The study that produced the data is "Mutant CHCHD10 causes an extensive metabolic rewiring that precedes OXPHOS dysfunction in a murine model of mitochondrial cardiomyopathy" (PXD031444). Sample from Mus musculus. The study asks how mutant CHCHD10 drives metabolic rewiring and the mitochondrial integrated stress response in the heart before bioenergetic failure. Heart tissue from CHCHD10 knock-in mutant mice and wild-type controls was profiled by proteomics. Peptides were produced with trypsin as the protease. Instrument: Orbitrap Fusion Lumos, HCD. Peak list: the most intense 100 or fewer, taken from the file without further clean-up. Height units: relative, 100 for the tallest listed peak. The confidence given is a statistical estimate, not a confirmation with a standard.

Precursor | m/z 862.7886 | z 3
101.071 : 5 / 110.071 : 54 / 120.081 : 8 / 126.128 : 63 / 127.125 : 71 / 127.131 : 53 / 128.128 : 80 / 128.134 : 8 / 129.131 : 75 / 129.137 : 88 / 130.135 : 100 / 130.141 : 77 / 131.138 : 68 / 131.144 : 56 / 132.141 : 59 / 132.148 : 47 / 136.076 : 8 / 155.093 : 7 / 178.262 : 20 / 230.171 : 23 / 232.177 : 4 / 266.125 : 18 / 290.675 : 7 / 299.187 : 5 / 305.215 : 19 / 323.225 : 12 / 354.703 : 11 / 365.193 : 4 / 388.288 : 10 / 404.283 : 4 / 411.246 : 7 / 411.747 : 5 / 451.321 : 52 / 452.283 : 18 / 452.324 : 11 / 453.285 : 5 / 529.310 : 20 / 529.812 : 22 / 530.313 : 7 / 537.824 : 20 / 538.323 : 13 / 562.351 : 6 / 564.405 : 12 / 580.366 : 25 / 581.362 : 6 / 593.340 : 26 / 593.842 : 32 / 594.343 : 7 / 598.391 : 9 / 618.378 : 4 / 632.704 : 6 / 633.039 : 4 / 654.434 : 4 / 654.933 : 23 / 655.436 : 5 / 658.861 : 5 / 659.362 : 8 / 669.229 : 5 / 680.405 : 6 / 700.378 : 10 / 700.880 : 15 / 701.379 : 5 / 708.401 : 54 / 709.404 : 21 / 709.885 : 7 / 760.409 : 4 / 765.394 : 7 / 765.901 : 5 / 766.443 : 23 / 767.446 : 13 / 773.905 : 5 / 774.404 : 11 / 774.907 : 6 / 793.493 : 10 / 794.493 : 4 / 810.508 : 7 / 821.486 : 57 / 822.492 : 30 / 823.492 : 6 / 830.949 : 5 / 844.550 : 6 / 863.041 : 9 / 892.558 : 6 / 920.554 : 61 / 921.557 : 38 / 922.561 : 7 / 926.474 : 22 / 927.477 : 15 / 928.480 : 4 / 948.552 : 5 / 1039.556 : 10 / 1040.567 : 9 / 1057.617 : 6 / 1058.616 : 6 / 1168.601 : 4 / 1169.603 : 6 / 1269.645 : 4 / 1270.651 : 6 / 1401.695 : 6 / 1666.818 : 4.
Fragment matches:
mz,ion
451.321,y1 +K(tmtpro)
580.366,y2 +E
766.443,y3 +W
926.474,y4 +C(cam)
1039.556,y5 +L
1168.601,y6 +E
1269.645,y7 +T
452.283,b1 +(tmtpro)-F
708.401,b3 +QQ
821.486,b4 +L
920.554,b5 +V
1057.617,b6 +H
529.310,b6++
593.340,b7++ +Q
658.861,b8++ +M
773.905,b10++ +TE
562.351,y2-H2O
700.378,b9-H2O++
765.394,b10-NH3++
680.405,a3
793.493,a4
892.558,a5
266.125,int. HQ
365.193,int. VHQ
101.071,immonium Q
110.071,immonium H
120.081,immonium F
305.215,tag ion
126.128,reporter ion
127.125,reporter ion
127.131,reporter ion
128.128,reporter ion
128.134,reporter ion
129.131,reporter ion
129.137,reporter ion
130.135,reporter ion
130.141,reporter ion
131.138,reporter ion
131.144,reporter ion
132.141,reporter ion
132.148,reporter ion
452.324,y1 isotope
453.285,b1 isotope
529.812,b6++ isotope
530.313,b6++ 2nd isotope
593.842,b7++ isotope
594.343,b7++ 2nd isotope
659.362,b8++ isotope
700.880,b9-H2O++ isotope
701.379,b9-H2O++ 2nd isotope
709.404,b3 isotope
765.901,b10-NH3++ isotope
767.446,y3 isotope
774.404,b10++ isotope
774.907,b10++ 2nd isotope
794.493,a4 isotope
822.492,b4 isotope
823.492,b4 2nd isotope
921.557,b5 isotope
922.561,b5 2nd isotope
927.477,y4 isotope
928.480,y4 2nd isotope
1040.567,y5 isotope
1058.616,b6 isotope
1169.603,y6 isotope
1270.651,y7 isotope
Best candidate: (tmtpro)-FQQLVHQMTELC(cam)WEK(tmtpro) as its M+1 isotope
Confidence: 85%
PTMs: a TMTpro tag on the N-terminus, carbamidomethylation on C12 and a TMTpro tag on K15
Formula: C104[13C]14H183N25[15N]4O31S2
Matched intensity: 85%
Bond coverage: 13 of 14
Protein match: Mitochondrial import inner membrane translocase subunit Tim8 A (Timm8a1, Q9WVA2)
Taxon: Mus musculus
Observed mass: 2585.344 Da (M+1 peak)
Order not fixed by the main ion series: none